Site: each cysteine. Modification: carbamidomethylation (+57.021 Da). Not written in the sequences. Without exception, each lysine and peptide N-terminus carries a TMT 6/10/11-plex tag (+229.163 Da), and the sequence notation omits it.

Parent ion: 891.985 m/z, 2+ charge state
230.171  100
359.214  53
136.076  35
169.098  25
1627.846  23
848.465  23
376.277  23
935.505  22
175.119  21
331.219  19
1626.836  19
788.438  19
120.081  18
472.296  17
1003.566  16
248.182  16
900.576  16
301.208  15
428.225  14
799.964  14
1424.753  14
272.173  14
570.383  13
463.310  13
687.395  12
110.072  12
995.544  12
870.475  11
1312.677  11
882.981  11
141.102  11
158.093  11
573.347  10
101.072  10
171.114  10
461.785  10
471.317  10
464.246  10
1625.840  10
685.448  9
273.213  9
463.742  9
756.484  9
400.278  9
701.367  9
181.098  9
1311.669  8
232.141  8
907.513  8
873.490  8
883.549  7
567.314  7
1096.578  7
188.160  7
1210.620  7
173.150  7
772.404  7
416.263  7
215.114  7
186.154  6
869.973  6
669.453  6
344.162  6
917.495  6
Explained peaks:
ion	m/z
y1	175.119
y2	232.141
y4	416.263
y8	848.465
y9	995.544
y10	1096.578
y11	1210.620
y12	1311.669
y13	1424.753
b1	359.214
b2	472.296
b3	573.347
b4	687.395
b5	788.438
b6	935.505
y1-NH3	158.093
y2-NH3	215.114
b6-H2O	917.495
a1	331.219
a6	907.513
precursor-H2O++	882.981
Imm-F	120.081
Imm-Y	136.076
cleaved tag	230.171
y12 isotope	1312.677
Peptide: ELTNTFPTYAAIGR (99%)
Modifications: only the fixed ones | Calculated monoisotopic mass: 1781.9515 Da | Protein: Endonuclease domain-containing 1 protein (LOC100699395, I3KNV8) | Protein's organism: Oreochromis niloticus

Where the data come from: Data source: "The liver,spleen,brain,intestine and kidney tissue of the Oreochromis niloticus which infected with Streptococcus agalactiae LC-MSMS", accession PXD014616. Sample origin: Oreochromis niloticus niloticus. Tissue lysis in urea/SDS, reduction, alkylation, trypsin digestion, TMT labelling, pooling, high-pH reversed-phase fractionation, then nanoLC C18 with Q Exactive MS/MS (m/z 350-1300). The sample: fraction: 5. The peptides result from digestion with trypsin. How were the spectra acquired? On Q Exactive, using HCD.